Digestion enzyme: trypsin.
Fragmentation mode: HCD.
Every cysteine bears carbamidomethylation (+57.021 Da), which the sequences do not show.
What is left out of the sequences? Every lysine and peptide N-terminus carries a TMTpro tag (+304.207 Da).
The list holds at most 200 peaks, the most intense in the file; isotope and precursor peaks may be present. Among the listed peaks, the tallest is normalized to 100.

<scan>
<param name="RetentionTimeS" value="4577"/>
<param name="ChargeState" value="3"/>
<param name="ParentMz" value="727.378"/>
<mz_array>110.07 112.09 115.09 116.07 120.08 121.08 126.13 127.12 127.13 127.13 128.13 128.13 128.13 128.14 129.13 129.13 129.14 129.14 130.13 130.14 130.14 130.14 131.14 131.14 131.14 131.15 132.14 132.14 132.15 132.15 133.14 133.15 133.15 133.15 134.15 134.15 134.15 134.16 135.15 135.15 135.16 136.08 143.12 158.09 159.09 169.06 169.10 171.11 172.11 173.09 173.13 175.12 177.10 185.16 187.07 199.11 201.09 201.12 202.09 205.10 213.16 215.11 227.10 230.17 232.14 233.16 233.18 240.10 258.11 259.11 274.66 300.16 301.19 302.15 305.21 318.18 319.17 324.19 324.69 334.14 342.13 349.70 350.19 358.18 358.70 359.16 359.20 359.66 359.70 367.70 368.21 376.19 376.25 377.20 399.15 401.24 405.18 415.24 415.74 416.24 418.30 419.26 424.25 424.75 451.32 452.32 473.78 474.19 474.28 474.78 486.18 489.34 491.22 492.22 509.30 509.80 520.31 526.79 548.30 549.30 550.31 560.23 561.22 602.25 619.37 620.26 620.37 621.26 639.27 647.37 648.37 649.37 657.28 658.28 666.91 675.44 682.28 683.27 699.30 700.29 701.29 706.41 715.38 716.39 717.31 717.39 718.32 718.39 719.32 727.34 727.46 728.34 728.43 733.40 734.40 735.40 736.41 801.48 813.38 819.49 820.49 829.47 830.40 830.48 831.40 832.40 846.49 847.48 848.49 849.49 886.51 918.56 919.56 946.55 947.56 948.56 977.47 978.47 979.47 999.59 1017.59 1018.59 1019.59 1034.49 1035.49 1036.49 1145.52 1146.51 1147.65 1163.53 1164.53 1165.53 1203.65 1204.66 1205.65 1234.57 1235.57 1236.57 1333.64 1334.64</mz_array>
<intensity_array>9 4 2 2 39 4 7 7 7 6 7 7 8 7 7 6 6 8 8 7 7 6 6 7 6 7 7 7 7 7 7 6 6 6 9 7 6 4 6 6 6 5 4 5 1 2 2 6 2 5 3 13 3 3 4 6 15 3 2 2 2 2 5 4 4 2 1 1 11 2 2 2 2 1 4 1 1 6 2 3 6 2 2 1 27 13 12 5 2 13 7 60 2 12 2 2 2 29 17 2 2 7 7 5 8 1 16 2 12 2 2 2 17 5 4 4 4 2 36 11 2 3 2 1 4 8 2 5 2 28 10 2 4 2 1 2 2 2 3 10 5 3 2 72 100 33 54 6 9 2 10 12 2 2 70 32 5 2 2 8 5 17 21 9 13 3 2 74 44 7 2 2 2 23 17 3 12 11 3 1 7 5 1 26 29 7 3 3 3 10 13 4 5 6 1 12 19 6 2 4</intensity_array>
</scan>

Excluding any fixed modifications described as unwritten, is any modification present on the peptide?
No, there is none to report.

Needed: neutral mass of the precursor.
2179.112 Da, obtained as 3 × (m/z − 1.00728).

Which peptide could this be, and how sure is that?
NEVSLVAEGFLPEDGSGR
Chance of being right: 0.99

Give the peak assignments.
y1 +R at 175.12, y2 +G at 232.14, y3 +S at 319.17, y4 +G at 376.19, y5 +D at 491.22, y6 +E at 620.26, y7 +P at 717.31, y7 2+ at 359.16, y8 +L at 830.40, y9 +F at 977.47, y10 +G at 1034.49, y11 +E at 1163.53, y12 +A at 1234.57, y13 +V at 1333.64, b1 +N at 419.26, b2 +E at 548.30, b3 +V at 647.37, b4 +S at 734.40, b5 +L at 847.48, b6 +V at 946.55, b7 +A at 1017.59, b9 +EG at 1203.65, y1-NH3 at 158.09, y2-NH3 at 215.11, y3-NH3 at 302.15, y4-H2O at 358.18, y5-NH3 at 474.19, y6-H2O at 602.25, y7-H2O at 699.30, y7-NH3 at 700.29, y8-NH3 at 813.38, y11-H2O at 1145.52, y11-NH3 at 1146.51, b4-H2O at 716.39, b5-H2O at 829.47, a2 at 520.31, a3 at 619.37, a4 at 706.41, a5 at 819.49, int. VA-CO at 143.12, int. EG-H2O at 169.06, int. VA at 171.11, int. AE-CO at 173.09, int. SL-CO at 173.13, int. GF-CO at 177.10, int. LV-CO at 185.16, int. EG at 187.07, int. PE-CO at 199.11, int. AE at 201.09, int. SL at 201.12, int. GF at 205.10, int. LV at 213.16, int. PE at 227.10, int. AEG-H2O at 240.10, int. AEG at 258.11, int. VAE at 300.16, int. GFL at 318.18, int. EGF at 334.14, int. PED at 342.13, int. PEDG at 399.15, int. AEGF at 405.18, int. PEDGS at 486.18, immonium R-NH3 at 112.09, immonium F at 120.08, whole tag at 305.21, tag reporter at 126.13, tag reporter at 127.12, tag reporter at 127.13, tag reporter at 127.13, tag reporter at 128.13, tag reporter at 128.13, tag reporter at 128.13, tag reporter at 128.14, tag reporter at 129.13, tag reporter at 129.13, tag reporter at 129.14, tag reporter at 129.14, tag reporter at 130.13, tag reporter at 130.14, tag reporter at 130.14, tag reporter at 130.14, tag reporter at 131.14, tag reporter at 131.14, tag reporter at 131.14, tag reporter at 131.15, tag reporter at 132.14, tag reporter at 132.14, tag reporter at 132.15, tag reporter at 132.15, tag reporter at 133.14, tag reporter at 133.15, tag reporter at 133.15, tag reporter at 133.15, tag reporter at 134.15, tag reporter at 134.15, tag reporter at 134.15, tag reporter at 134.16, tag reporter at 135.15, tag reporter at 135.15, tag reporter at 135.16, immonium F iso1 at 121.08, int. AE iso1 at 202.09, int. AEG iso1 at 259.11, y7 2+ iso1 at 359.66, y4 iso1 at 377.20, y5 iso1 at 492.22, b2 iso1 at 549.30, b2 iso2 at 550.31, a3 iso1 at 620.37, y6 iso1 at 621.26, b3 iso1 at 648.37, b3 iso2 at 649.37, y7-NH3 iso1 at 701.29, b4-H2O iso1 at 717.39, y7 iso1 at 718.32, b4-H2O iso2 at 718.39, y7 iso2 at 719.32, b4 iso1 at 735.40, b4 iso2 at 736.41, a5 iso1 at 820.49, b5-H2O iso1 at 830.48, y8 iso1 at 831.40, y8 iso2 at 832.40, b5 iso1 at 848.49, b5 iso2 at 849.49, b6 iso1 at 947.56, b6 iso2 at 948.56, y9 iso1 at 978.47, y9 iso2 at 979.47, b7 iso1 at 1018.59, b7 iso2 at 1019.59, y10 iso1 at 1035.49, y10 iso2 at 1036.49, y11 iso1 at 1164.53, y11 iso2 at 1165.53, b9 iso1 at 1204.66, b9 iso2 at 1205.65